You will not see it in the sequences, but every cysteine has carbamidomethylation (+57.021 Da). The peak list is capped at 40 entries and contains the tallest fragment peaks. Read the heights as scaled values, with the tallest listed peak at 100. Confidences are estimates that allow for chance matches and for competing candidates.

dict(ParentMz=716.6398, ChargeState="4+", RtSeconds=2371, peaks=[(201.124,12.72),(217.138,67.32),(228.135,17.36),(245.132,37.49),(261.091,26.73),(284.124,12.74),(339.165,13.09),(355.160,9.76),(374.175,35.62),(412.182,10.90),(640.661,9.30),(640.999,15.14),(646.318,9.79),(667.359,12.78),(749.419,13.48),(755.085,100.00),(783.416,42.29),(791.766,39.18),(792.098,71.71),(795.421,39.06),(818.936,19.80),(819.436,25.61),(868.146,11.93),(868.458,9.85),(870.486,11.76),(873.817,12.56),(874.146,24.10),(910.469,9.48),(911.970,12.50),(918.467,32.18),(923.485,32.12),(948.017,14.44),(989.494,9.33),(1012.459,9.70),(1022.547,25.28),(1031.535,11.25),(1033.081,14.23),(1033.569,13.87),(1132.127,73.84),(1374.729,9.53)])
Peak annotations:
646.318: y5
918.467: y8
1374.729: y12
948.017: y16++
1033.081: y18++
1132.127: y20++
755.085: y20+++
873.817: y23+++
245.132: b2
374.175: b3
870.486: y15-H2O++
217.138: a2
228.135: int VQ
261.091: int ME
874.146: y23+++ isotope
Proposed peptide: IMEVQPTGLHQRVPVFLGSKNEVER
Conf.: good, 90%
Other candidates: n/a
Modifications: none; Share of listed intensity explained: 50%; Bond coverage: 8 of 24; Neutral mass: 2862.530 Da; Stretches of unproven order: I1-M2, V4-Q5, P6-T7, G8-L9, H10-V13, P14-L17, G18-K20, N21-R25

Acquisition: The sample is from Burkholderia sp. H5.7(2011). Proteins were proteolysed with trypsin. Mass spectrometer: Q Exactive.